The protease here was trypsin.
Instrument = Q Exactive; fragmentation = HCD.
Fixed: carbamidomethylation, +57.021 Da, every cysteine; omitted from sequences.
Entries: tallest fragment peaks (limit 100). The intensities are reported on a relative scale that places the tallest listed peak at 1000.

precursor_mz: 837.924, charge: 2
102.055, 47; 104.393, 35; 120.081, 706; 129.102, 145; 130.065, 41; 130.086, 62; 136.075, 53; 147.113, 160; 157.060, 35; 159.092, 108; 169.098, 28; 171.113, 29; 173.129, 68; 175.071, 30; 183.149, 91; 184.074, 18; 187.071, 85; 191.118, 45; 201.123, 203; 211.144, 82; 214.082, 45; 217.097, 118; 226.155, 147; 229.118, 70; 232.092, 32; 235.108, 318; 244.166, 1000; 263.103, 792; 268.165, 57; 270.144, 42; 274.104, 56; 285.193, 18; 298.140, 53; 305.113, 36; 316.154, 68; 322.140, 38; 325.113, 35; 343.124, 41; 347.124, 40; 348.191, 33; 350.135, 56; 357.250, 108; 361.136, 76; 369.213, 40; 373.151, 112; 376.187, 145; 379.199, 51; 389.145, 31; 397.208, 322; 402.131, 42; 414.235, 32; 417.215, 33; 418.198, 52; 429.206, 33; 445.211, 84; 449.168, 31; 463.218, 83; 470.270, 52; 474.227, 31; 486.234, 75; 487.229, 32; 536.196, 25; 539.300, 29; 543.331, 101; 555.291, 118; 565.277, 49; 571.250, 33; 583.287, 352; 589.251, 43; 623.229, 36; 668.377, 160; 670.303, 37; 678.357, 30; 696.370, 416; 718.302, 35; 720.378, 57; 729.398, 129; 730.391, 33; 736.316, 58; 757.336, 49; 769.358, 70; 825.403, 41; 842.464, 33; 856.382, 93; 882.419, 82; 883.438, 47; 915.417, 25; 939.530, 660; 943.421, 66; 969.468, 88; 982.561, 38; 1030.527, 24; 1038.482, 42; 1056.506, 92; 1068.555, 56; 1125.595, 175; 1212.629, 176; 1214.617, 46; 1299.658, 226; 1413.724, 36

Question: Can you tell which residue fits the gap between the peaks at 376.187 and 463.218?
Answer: The gap is 87.031, which matches serine (S), residue mass 87.032.

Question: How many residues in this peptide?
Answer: Peptide length = 15 residues.

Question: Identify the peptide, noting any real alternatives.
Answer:
- FDLSTGEPVGEWIPK (0.99)

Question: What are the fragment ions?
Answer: imm E at 102.055 | imm F at 120.081 | y1-H2O at 129.102 | y1-NH3 at 130.086 | y1 at 147.113 | imm W at 159.092 | internal-LS-CO at 173.129 | internal-IP-CO at 183.149 | internal-GE at 187.071 | internal-LS at 201.123 | internal-IP at 211.144 | y2-H2O at 226.155 | internal-DL at 229.118 | a2 at 235.108 | y2 at 244.166 | b2 at 263.103 | a3 at 348.191 | y3 at 357.250 | internal-GEW at 373.151 | b3 at 376.187 | b4-H2O at 445.211 | b4 at 463.218 | internal-GEWI at 486.234 | y4 at 543.331 | y6 at 729.398 | y11 at 1212.629 | y12 at 1299.658

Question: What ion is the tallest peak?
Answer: That's y2 at m/z 244.166, in other words the last 2 residues (PK), charge 1+.

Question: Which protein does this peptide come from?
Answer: Rieske domain-containing protein (D9Q98_004874, A0A9D4TN97), residues 103 to 117.